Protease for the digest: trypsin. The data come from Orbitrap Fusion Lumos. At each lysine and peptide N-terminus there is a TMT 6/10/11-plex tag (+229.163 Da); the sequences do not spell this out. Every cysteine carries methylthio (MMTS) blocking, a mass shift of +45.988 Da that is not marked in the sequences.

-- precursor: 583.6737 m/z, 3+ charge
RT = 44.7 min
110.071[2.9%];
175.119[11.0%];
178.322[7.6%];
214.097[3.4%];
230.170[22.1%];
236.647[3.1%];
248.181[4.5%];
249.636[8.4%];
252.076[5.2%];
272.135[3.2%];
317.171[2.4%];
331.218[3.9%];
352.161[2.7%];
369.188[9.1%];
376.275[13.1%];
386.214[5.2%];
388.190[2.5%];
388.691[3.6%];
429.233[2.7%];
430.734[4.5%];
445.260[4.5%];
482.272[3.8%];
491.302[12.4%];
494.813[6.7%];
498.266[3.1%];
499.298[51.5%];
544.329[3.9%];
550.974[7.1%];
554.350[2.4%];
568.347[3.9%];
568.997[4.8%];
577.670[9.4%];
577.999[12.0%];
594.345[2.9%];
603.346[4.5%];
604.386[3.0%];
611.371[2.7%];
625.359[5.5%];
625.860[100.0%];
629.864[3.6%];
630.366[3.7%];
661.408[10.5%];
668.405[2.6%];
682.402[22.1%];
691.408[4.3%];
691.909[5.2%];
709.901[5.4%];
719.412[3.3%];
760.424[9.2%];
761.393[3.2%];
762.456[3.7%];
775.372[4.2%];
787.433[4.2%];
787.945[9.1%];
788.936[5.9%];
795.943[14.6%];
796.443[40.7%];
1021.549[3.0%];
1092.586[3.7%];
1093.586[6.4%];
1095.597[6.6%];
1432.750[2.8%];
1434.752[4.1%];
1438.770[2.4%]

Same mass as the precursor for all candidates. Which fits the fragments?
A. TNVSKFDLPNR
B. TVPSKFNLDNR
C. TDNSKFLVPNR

A, sequence TNVSKFDLPNR.

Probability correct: 99%
Peak annotations: y1 175.119 | intact tag 230.170 | y2-NH3 272.135 | b1 331.218 | y3-NH3 369.188 | y3 386.214 | b2 445.260 | y4-NH3 482.272 | b5++ 494.813 | y4 499.298 | b3 544.329 | b6++ 568.347 | p-H2O+++ 577.670 | p-NH3+++ 577.999 | y8-H2O++ 594.345 | y8++ 603.346 | b7++ 625.860 | b8++ 682.402 | y10++ 709.901 | y6 761.393 | b10++ 787.945